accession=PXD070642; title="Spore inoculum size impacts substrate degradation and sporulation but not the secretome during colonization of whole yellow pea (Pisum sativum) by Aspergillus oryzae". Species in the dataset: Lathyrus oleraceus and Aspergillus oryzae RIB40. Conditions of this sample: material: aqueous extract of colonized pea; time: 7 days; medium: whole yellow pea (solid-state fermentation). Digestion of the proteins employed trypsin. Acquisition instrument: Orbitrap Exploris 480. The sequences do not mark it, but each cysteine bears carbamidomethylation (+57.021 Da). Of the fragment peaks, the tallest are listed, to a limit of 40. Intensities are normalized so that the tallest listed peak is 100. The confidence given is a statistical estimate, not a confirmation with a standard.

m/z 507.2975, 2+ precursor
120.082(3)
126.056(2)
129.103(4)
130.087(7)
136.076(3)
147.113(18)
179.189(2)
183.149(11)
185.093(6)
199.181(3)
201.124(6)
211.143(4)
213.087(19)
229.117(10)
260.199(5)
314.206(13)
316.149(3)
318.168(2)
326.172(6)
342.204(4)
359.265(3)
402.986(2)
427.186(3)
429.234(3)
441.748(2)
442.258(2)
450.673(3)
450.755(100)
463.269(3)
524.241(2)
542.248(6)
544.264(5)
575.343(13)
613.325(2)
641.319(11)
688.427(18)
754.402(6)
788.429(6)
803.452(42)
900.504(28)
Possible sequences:
* LPDLSEVIK (99%)
Molecular formula: C46H80N10O15
Monoisotopic mass: 1012.5805 Da
Share of listed intensity explained: 86%
Protein: Carboxypeptidase (AO090012000706, Q2UC77)
Precursor neutral mass: 1012.580 Da
Termini: one end was not made by the enzyme
Stretches of unproven order: S5-E6
Ion assignments: y1 147.113, y2 260.199, y3 359.265, y5 575.343, y6 688.427, y7 803.452, y8 900.504, y8^2+ 450.755, b2 211.143, b3 326.172, b7 754.402, y1-H2O 129.103, y1-NH3 130.087, y8-H2O^2+ 441.748, a2 183.149, int PD-CO 185.093, int LS 201.124, int PD 213.087, int DL 229.117, int DLS 316.149, int EVI 342.204, int LSEV 429.234, int PDLSE 542.248, int PDLSEV 641.319